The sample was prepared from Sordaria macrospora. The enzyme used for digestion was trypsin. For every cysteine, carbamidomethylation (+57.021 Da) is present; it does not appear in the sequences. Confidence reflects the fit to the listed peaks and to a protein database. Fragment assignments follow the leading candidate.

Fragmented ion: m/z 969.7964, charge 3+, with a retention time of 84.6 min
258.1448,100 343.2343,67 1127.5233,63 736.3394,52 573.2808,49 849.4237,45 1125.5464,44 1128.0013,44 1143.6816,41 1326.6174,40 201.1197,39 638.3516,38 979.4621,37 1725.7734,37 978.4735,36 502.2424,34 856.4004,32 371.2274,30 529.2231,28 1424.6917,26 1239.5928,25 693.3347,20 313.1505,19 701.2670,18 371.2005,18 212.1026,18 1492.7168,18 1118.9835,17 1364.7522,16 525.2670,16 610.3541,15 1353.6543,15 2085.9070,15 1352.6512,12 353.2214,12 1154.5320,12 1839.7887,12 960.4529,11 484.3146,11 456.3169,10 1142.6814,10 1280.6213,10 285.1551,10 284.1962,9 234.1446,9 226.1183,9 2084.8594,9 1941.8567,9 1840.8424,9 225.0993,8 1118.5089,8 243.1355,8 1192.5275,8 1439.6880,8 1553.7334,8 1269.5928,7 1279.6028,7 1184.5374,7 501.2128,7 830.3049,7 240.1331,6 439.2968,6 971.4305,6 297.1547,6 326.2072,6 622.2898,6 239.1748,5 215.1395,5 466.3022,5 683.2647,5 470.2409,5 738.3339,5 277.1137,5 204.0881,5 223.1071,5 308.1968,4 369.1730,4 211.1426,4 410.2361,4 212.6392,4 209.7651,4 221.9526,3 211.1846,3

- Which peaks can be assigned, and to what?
  234.14 (y2), 371.20 (y3), 502.24 (y4), 573.28 (y5), 736.34 (y6), 849.42 (y7), 978.47 (y8), 1125.55 (y9), 1352.65 (y11), 1839.79 (y16), 201.12 (b2), 258.14 (b3), 371.23 (b4), 484.31 (b5), 960.45 (y8-H2O), 1118.51 (y21-NH3²⁺), 240.13 (b3-H2O), 353.22 (b4-H2O), 466.30 (b5-H2O), 638.35 (b7-NH3), 343.23 (a4), 456.32 (a5), 226.12 (internal PAG), 284.20 (internal LGI), 285.16 (internal LGN), 313.15 (internal PAGS), 529.22 (internal PAGSTD), 1353.65 (y11 13C)

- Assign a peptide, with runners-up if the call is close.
  SLGILGNPAGSTDGDEANLFELYAMHSK (99%)

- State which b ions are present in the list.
  b2, b3, b4 and b5.

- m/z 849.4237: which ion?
  The peak at m/z 849.4237 is y7: the last 7 residues (LYAMHSK), charge 1+.

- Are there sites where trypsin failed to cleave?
  None were missed.